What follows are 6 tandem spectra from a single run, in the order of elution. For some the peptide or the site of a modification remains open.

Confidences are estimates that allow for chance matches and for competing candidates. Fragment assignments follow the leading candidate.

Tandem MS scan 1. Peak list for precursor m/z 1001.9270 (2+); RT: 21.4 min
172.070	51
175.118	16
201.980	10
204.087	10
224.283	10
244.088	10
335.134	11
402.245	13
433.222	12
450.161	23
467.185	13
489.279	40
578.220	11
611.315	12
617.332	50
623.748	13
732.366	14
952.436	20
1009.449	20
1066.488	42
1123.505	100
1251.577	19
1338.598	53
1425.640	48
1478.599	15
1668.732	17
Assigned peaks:
172.07  b2
175.12  y1
335.13  b3
402.25  y3
450.16  b4
489.28  y4
578.22  b5
617.33  y5
732.37  y6
952.44  y8
1066.49  y10
1123.51  y11
1251.58  y12
1338.60  y13
1425.64  y14
1668.73  y16
Candidate: [Carbamidomethyl]-GGYDQSSQGGGGYDQSVQR
Reliability: 70%

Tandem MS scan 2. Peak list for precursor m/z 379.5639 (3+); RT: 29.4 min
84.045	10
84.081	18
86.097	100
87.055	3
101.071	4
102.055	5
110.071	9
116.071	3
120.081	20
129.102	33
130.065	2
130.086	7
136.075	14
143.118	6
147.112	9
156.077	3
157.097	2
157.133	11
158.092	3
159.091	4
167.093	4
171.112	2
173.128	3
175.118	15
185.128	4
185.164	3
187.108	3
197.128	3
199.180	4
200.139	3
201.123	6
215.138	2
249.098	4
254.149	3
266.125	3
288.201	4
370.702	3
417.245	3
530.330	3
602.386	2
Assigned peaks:
84.05  Q-NH3 immonium
84.08  K-NH3 immonium
86.10  L/I immonium
101.07  Q immonium
110.07  H immonium
129.10  y1-H2O
130.09  y1-NH3
147.11  y1
157.13  a2
173.13  LS-CO internal
185.13  b2
201.12  LS internal
266.13  H[Carbamidomethyl]A internal
370.70  y6^2
Candidate: LALVH[Carbamidomethyl]ALSQK
Reliability: 25%

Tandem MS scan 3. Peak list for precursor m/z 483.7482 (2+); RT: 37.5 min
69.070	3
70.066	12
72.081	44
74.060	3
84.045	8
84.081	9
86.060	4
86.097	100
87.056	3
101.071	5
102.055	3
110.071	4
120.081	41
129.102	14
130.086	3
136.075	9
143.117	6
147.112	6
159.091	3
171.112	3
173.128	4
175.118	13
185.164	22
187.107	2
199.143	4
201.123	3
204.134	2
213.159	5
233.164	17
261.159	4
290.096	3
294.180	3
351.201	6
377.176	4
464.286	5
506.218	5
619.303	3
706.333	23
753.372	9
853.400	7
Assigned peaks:
84.08  K-NH3 immonium
86.10  L/I immonium
129.10  y1-H2O
130.09  y1-NH3
136.08  Y immonium
147.11  y1
187.11  y2-NH3
204.13  y2
261.16  y3
506.22  b4
619.30  b5
706.33  b6
Candidate: [Carbamidomethyl]-YLGDLSGGK
Reliability: 70%

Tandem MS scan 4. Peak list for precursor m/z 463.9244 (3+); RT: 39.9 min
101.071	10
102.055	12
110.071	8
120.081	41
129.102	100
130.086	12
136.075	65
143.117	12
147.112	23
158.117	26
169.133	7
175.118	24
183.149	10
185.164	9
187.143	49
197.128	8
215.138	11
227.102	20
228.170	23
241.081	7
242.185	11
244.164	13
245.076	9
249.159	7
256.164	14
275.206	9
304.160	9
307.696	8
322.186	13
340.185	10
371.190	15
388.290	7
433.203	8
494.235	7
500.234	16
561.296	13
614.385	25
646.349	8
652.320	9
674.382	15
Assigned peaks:
102.06  E immonium
129.10  a1
130.09  y1-NH3
136.08  Y immonium
147.11  y1
227.10  PE internal
228.17  a2
242.19  IK internal
245.08  DE internal
256.16  b2
275.21  y2
307.70  y5^2
340.19  LPE internal
371.19  b3
388.29  y3
500.23  b4
614.39  y5
Candidate: [Carbamidomethyl]-VVDEYLPEIKK
Reliability: 70%

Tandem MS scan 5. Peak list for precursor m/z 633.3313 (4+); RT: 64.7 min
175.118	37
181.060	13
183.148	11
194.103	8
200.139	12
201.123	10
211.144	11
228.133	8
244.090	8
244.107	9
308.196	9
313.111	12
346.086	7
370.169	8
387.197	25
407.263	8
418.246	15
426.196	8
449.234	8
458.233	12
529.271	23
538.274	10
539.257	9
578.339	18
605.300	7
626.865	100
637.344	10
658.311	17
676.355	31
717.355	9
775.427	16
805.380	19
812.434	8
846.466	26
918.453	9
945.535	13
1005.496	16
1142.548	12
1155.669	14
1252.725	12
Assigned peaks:
175.12  y1
194.10  y3^2
370.17  y3-NH3
387.20  y3
458.23  y4
529.27  y5
538.27  b5-H2O
539.26  b5-NH3
637.34  b6-H2O
658.31  y6
805.38  y7
1005.50  y9
1142.55  y10
Candidate: QALGWVYDKNLVHSLFEAAPDR selected as M+1
Reliability: 90%

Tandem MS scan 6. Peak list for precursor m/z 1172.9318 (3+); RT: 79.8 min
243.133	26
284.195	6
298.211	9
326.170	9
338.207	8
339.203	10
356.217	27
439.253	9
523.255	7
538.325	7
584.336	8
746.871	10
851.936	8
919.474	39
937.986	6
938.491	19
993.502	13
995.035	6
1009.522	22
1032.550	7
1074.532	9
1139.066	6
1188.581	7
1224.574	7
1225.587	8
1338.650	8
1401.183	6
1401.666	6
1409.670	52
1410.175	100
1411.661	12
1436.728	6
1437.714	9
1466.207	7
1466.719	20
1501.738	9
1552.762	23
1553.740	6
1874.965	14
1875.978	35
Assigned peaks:
284.20  b3
584.34  b6
746.87  y13^2
851.94  y15^2
993.50  y8
1009.52  y18^2
1409.67  y24^2
1410.18  y24^2 M+1
1466.21  y25^2
1466.72  y25^2 M+1
1501.74  y26^2
Candidate: ALVQTALPWC[Carbamidomethyl]VEEPFAPLPVSTDSEIAFRDR selected as M+2
Reliability: 90%

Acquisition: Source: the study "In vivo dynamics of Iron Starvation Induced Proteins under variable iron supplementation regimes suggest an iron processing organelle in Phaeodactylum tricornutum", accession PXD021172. The sample was obtained from Phaeodactylum tricornutum. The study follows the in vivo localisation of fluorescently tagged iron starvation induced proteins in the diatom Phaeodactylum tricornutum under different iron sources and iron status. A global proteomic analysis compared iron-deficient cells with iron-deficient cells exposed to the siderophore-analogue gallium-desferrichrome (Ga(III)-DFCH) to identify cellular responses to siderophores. Sample details: material: cells. The peptides result from digestion with trypsin. Instrument | Q Exactive Plus.